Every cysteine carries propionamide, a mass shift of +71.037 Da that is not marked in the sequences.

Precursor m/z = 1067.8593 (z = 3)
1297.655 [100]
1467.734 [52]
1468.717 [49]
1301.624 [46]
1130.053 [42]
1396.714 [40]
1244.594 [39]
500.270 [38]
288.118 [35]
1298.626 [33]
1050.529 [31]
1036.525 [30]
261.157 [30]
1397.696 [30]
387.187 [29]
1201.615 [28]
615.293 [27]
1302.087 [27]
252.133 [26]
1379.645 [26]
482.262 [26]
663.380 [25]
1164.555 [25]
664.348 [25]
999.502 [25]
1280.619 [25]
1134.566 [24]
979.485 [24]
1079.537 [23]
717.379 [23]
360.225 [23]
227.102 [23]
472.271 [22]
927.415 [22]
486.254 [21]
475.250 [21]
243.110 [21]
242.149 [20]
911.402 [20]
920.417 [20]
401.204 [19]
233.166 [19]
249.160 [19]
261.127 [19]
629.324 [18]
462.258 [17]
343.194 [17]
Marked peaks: 1297.66 y11, 1467.73 y13, 1301.62 y23(2+), 1130.05 y20(2+), 1396.71 y12, 500.27 b5, 288.12 TDA internal, 261.16 y2, 387.19 TDAV internal, 482.26 b5-18, 1280.62 y11-17, 979.49 y17(2+), 1079.54 y19(2+), 717.38 y6, 360.23 y3, 475.25 y4, 401.20 LTDA internal, 343.19 y3-17
Putative peptide: VLTDAVDDITSIDDFLAVSENHILEDVNK at M+1 [favoured, 75%]; or other [outside chance, 25%]
Precursor neutral mass: 3200.556 Da (M+1 peak)

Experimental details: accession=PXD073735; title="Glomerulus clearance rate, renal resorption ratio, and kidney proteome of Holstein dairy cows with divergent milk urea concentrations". Taxon: Bos taurus. Sample conditions: strain: German Holstein; material: kidney cortex and medulla; medium: total mixed ration, 15% crude protein. The digest was prepared with trypsin. The spectra were recorded on Q Exactive HF.